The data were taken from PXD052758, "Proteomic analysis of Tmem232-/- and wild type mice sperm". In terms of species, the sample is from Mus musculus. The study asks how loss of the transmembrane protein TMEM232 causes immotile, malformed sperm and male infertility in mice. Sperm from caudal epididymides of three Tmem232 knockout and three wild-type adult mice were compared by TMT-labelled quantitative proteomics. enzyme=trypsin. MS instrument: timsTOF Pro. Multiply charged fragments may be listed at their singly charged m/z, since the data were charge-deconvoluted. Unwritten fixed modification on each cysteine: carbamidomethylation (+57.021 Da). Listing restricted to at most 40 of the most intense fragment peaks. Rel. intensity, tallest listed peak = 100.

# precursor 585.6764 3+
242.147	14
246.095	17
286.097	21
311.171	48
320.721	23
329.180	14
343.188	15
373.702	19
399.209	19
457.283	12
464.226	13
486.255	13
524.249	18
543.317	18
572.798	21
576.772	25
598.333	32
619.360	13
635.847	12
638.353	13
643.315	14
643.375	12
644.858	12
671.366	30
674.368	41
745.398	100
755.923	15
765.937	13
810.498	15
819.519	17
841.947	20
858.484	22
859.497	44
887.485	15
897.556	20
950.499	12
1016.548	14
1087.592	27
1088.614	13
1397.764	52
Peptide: LIIQSLASAIAYLHNK
Reliability: fairly high
Mods: none; Elemental formula: C81H135N21O22; Intensity explained: 41%; From protein: Serine/threonine-protein kinase 33 (Stk33, Q924X7); Location: 212-227; Taxon: Mus musculus; Observed mass: 1754.007 Da; Residues whose order the peaks leave open: L1-L6, S8-A9, Y12-K16
Labelled peaks:
242.147	14 (?)
246.095	17 (?)
286.097	21 (?)
311.171	48 (int. IQS-H2O)
320.721	23 (?)
329.180	14 (int. IQS)
343.188	15 (?)
373.702	19 (?)
399.209	19 (?)
457.283	12 (?)
464.226	13 (?)
486.255	13 (?)
524.249	18 (?)
543.317	18 (?)
572.798	21 (?)
576.772	25 (?)
598.333	32 (?)
619.360	13 (?)
635.847	12 (y12-NH3 2+)
638.353	13 (?)
643.315	14 (?)
643.375	12 (?)
644.858	12 (?)
671.366	30 (?)
674.368	41 (y5)
745.398	100 (y6)
755.923	15 (y14-H2O 2+)
765.937	13 (?)
810.498	15 (?)
819.519	17 (?)
841.947	20 (?)
858.484	22 (y7)
859.497	44 (?)
887.485	15 (?)
897.556	20 (b9)
950.499	12 (?)
1016.548	14 (y9)
1087.592	27 (y10)
1088.614	13 (?)
1397.764	52 (y13-H2O)